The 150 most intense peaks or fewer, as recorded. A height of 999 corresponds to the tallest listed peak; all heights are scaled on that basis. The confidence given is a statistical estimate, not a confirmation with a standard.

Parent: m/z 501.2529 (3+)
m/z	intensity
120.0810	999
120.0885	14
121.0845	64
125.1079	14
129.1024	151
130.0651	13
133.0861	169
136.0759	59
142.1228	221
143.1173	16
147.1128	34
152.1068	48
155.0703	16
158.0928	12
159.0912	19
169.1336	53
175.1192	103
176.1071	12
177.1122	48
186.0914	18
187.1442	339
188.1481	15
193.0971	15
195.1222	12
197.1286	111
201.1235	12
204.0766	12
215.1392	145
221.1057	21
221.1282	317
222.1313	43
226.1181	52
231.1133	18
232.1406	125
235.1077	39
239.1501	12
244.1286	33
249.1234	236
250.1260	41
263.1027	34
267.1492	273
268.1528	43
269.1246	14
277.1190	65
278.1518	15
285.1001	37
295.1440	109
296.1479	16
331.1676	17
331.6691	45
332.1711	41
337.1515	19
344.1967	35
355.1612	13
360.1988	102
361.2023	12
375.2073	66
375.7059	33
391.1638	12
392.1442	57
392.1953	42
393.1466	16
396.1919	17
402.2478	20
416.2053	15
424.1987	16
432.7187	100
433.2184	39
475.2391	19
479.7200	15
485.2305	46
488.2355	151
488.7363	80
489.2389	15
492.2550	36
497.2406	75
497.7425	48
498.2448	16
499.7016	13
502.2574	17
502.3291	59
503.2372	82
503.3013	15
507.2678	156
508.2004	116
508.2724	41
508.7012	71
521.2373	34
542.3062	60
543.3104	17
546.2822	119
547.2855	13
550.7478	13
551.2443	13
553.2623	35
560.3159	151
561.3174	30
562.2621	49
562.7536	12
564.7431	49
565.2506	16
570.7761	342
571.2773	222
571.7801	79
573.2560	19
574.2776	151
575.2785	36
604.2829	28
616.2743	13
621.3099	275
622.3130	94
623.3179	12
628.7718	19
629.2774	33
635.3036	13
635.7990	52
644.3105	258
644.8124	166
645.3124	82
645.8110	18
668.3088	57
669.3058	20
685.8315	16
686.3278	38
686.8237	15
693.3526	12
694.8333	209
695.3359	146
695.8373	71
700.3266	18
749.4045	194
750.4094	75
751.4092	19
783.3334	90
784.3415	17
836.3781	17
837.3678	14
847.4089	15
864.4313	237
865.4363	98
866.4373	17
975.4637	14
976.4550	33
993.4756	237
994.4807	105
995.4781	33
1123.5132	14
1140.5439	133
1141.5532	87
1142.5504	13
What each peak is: y1 175.1192, y2 232.1406, y3 360.1988, y4 507.2678, y5 621.3099, y6 749.4045, y6++ 375.2073, y7 864.4313, y7++ 432.7187, y8 993.4756, y8++ 497.2406, y9 1140.5439, y9++ 570.7761, y10++ 644.3105, y11++ 694.8333, b2 215.1392, y1-NH3 158.0928, y5-NH3 604.2829, y7-NH3 847.4089, y8-H2O 975.4637, y8-NH3 976.4550, y8-H2O++ 488.2355, y9-NH3 1123.5132, y9-NH3++ 562.2621, y10-H2O++ 635.3036, y11-H2O++ 685.8315, b2-H2O 197.1286, b3-H2O 344.1967, a2 187.1442, int(TF-CO) 221.1282, int(TF-H2O) 231.1133, int(DK) 244.1286, int(TF) 249.1234, int(FF-CO) 267.1492, int(FE) 277.1190, int(FF) 295.1440, int(FED) 392.1442, int(TFF) 396.1919, F immonium 120.0810, F immonium isotope 121.0845, a2 isotope 188.1481, int(TF-CO) isotope 222.1313, int(TF) isotope 250.1260, int(FF-CO) isotope 268.1528, int(FF) isotope 296.1479, y3 isotope 361.2023, y6++ isotope 375.7059, int(FED) isotope 393.1466, y7++ isotope 433.2184, y8-H2O++ isotope 488.7363, y8-H2O++ 2nd isotope 489.2389, y8++ isotope 497.7425, y8++ 2nd isotope 498.2448, y4 isotope 508.2724, y9++ isotope 571.2773, y9++ 2nd isotope 571.7801, y5 isotope 622.3130, y5 2nd isotope 623.3179, y10++ isotope 644.8124, y10++ 2nd isotope 645.3124, y10++ 3rd isotope 645.8110, y11++ isotope 695.3359, y11++ 2nd isotope 695.8373, y6 isotope 750.4094, y6 2nd isotope 751.4092, y7 isotope 865.4363, y7 2nd isotope 866.4373, y8 isotope 994.4807, y8 2nd isotope 995.4781, y9 isotope 1141.5532, y9 2nd isotope 1142.5504
Matches:
1. ITFFEDKNFQGR [99%]
Modified residues: none | Formula: C69H100N18O20 | Mass error: +0.5 ppm | Matched intensity: 71% | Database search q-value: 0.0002 | Protein match: Gamma-crystallin S (CRYGS, P06504) | Order taken from the database: none

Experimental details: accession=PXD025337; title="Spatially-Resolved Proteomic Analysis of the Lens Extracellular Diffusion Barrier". The sample under study is from Bos taurus. Laser capture microdissection of three cortical regions; soluble and insoluble fractions prepared; reduction, alkylation, Lys-C/trypsin digestion; LC-MS/MS on Q Exactive Plus. Sample details: material: lens cortex (laser capture microdissected). Enzyme: trypsin. Which instrument and fragmentation? Q Exactive Plus and HCD.